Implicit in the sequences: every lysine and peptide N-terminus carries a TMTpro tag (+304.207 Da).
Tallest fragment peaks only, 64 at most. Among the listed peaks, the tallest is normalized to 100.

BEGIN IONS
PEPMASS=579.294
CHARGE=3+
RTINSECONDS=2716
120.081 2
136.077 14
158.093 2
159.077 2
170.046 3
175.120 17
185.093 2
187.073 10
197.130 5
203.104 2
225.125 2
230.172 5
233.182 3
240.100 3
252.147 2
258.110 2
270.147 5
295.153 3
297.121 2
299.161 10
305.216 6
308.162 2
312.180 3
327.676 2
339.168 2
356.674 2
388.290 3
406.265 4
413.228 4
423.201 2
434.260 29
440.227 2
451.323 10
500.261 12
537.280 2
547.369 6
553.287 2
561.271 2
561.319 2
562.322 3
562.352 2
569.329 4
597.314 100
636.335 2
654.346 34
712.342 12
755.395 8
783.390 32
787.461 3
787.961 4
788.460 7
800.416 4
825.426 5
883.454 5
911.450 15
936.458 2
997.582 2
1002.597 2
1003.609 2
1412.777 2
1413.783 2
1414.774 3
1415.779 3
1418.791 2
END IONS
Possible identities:
  EYGEQIDPSTHR | secure, 99%
Modifications: only the fixed ones; Theoretical neutral mass: 1734.8498 Da; Explained intensity: 55%; Bonds covered: 10 of 11; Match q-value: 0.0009; Measured neutral mass: 1734.860 Da; Residues the ladder does not order: Y2-G3
Marked peaks: Imm-Y 136.077, y1-NH3 158.093, internal GE-CO 159.077, y1 175.120, internal PS 185.093, internal GE 187.073, internal EQ-H2O 240.100, internal EQ 258.110, y2-NH3 295.153, y5^2+ 299.161, intact tag 305.216, y2 312.180, y6^2+ 356.674, a1 406.265, y3 413.228, internal PSTH 423.201, b1 434.260, y4 500.261, y10-H2O^2+ 561.271, a2 569.329, b3-H2O 636.335, b3 654.346, y6 712.342, a4 755.395, b4 783.390, y7 825.426, a5 883.454, b5 911.450, y8-NH3 936.458

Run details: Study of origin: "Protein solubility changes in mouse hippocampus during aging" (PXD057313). This sample is of Mus musculus origin. Recorded for this sample: run type: fraction series; material: hippocampus; fraction: 14. Digestion was done with trypsin. The fragmentation method was HCD, and the measurements were made on Orbitrap Exploris 480.